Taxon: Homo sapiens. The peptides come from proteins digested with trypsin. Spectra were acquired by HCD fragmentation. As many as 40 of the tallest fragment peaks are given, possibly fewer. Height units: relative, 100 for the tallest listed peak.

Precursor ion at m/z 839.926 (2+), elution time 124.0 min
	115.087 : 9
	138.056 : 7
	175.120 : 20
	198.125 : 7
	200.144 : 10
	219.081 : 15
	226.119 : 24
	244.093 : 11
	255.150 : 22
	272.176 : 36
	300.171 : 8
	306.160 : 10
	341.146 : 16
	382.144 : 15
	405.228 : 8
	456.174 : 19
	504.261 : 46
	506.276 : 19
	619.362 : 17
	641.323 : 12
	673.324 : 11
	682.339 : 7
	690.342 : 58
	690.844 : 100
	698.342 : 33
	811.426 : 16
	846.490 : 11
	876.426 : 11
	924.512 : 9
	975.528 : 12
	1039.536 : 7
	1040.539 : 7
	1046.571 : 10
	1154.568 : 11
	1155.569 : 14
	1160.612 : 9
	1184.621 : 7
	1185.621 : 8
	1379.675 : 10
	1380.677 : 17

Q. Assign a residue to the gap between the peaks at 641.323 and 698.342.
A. The residue matching the gap of 57.019 is glycine (G), residue mass 57.021.

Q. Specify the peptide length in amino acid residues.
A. Residues: 14.

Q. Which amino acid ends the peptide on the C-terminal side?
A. R = arginine.

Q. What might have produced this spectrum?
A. WLPQN[Deamidated]DLLGHPMTR (prob. 0.95)

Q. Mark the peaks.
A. 175.120 [y1], 272.176 [a2], 300.171 [b2], 341.146 [internal PQN[Deamidated]], 405.228 [internal LGHP], 456.174 [internal PQN[Deamidated]D], 504.261 [y4], 641.323 [y5], 682.339 [internal PQN[Deamidated]DLL], 690.342 [y12++], 698.342 [y6], 811.426 [y7], 924.512 [y8], 1039.536 [y9], 1040.539 [y9 13C], 1154.568 [y10], 1155.569 [y10 13C], 1379.675 [y12], 1380.677 [y12 13C]